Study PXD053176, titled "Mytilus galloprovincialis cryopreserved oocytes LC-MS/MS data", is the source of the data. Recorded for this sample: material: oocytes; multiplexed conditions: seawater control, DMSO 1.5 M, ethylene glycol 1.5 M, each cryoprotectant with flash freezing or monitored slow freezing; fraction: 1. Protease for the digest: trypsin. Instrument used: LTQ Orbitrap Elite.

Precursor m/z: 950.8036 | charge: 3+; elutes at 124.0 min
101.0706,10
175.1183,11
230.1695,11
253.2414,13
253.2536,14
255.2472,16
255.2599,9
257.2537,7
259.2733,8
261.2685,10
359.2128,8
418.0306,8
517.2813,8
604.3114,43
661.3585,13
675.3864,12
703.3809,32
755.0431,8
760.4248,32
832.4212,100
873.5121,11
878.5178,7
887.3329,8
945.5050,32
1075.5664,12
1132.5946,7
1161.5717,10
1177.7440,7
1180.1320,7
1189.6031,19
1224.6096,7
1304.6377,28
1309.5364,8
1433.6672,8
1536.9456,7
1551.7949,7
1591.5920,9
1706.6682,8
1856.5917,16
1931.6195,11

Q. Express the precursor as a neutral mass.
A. 2849.389 Da, which is the difference m/z − 1.00728 multiplied by 3.

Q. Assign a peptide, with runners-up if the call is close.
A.
* [TMT6plex]-EGTSVEITDGSQIDNSDIVASQVTR (0.99)

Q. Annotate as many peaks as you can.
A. 175.12 (y1), 661.36 (y6), 760.42 (y7), 873.51 (y8), 1075.57 (y10), 1189.60 (y11), 1304.64 (y12), 359.21 (b1), 517.28 (b3), 604.31 (b4), 703.38 (b5), 832.42 (b6), 945.51 (b7), 1161.57 (b9), 1433.67 (b12), 675.39 (a5), 101.07 (Imm-Q), 230.17 (tag ion)